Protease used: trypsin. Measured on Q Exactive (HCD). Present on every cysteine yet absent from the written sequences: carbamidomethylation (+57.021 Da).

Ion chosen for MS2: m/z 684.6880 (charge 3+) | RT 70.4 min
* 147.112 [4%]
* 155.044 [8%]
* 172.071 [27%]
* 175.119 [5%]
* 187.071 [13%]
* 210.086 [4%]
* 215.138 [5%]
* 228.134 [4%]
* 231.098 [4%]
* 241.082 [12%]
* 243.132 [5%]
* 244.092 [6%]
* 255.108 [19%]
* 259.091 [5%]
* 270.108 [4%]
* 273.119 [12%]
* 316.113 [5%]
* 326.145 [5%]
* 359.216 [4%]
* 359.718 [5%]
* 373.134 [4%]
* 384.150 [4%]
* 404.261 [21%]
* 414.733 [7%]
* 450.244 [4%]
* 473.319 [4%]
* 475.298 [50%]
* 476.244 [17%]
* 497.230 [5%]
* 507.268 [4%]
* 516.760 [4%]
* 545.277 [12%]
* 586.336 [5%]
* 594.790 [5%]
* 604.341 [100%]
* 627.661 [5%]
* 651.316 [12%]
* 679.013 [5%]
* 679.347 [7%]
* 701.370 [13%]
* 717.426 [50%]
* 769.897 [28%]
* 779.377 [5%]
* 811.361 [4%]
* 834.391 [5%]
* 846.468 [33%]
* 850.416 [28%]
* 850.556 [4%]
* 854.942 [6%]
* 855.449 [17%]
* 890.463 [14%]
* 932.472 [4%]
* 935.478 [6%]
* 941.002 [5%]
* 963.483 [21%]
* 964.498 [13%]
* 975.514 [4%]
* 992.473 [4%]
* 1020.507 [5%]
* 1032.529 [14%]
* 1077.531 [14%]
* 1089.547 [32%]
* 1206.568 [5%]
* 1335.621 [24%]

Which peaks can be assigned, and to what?
y1 = 147.112, internal-GE = 187.071, internal-EI-CO = 215.138, internal-AGV = 228.134, internal-EE-CO = 231.098, internal-EE-H2O = 241.082, internal-EI = 243.132, internal-GGE = 244.092, internal-EE = 259.091, b3-NH3 = 270.108, internal-GEE = 316.113, y6²⁺ = 359.216, internal-GGEE = 373.134, y3 = 404.261, y7-H2O²⁺ = 414.733, y4 = 475.298, b6-NH3 = 497.230, y9²⁺ = 516.760, y10²⁺ = 545.277, y5-H2O = 586.336, b14-H2O²⁺ = 594.790, y5 = 604.341, b7 = 651.316, parent-NH3³⁺ = 679.013, parent-NH3³⁺ isotope = 679.347, y14²⁺ = 701.370, y6 = 717.426, y15²⁺ = 769.897, b9 = 779.377, y7 = 846.468, b10 = 850.416, b11 = 963.483, y8 = 975.514, b12 = 1020.507, y9 = 1032.529, b13 = 1077.531, y10 = 1089.547, b14 = 1206.568, b15 = 1335.621

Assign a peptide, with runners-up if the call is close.
ANTAGVHGAALGGEEIEATRK
Conf.: 98%
Other possibilities: none close

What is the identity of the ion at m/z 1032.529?
The ion observed at m/z 1032.529 is y9. It represents the last 9 residues (GEEIEATRK), charge 1+.

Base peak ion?
m/z 604.341 is y5: the last 5 residues (EATRK), charge 1+.